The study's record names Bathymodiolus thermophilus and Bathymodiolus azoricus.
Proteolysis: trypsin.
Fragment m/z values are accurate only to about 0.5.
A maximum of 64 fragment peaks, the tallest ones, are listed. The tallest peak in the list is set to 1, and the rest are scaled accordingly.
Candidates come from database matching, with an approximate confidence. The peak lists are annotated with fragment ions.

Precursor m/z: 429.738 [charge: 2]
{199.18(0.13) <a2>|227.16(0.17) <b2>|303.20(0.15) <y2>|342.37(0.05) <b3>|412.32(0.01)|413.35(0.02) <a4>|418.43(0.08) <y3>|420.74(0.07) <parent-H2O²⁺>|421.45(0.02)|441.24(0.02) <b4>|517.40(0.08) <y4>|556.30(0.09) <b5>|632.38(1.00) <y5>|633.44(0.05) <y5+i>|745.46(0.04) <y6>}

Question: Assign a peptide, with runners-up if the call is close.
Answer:
* LLDVDQR | near certain

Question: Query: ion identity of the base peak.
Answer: m/z: 632.38 | Ion: y5 | Description: the last 5 residues (DVDQR), charge 1+

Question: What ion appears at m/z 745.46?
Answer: m/z 745.46 is labelled y6, which refers to the last 6 residues (LDVDQR), charge 1+.